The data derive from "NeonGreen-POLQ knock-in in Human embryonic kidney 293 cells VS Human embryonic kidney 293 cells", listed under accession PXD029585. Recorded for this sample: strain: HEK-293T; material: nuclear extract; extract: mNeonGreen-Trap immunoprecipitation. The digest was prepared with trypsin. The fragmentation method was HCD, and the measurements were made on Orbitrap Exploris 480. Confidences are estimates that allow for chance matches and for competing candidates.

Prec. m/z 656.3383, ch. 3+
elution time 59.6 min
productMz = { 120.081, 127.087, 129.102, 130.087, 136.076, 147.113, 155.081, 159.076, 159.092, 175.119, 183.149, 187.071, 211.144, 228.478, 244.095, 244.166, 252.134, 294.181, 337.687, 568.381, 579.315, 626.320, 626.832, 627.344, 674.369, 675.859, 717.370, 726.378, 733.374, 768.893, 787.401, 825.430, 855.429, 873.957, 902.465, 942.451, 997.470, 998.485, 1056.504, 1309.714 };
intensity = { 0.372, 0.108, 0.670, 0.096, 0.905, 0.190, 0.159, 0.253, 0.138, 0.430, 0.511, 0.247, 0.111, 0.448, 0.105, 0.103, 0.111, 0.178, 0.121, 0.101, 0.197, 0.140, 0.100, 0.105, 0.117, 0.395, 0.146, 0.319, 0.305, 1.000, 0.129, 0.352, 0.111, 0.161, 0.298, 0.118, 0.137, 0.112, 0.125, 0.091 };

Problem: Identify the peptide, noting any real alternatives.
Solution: YGPIADVSIVYDQQSRR
Posterior probability: 0.99

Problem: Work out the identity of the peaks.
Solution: 768.893 y13++, 136.076 immonium Y, 183.149 int PI-CO, 175.119 y1+, 675.859 y11++, 825.430 y14++, 733.374 y12++, 902.465 y16++, 159.076 int AD-CO, 187.071 int AD, 873.957 y15++, 155.081 int GP, 626.320 y10++, 337.687 y5++, 674.369 y5+, 211.144 int PI, 127.087 int GP-CO, 244.095 int DQ
Likely interfering peptide: AKGVVIGTGENSEFGEVFK (3+), giving 147.113 y1+, 294.181 y2+, 568.381 b6+, 579.315 y5+, 726.378 y6+, 942.451 y8+, 1056.504 y9+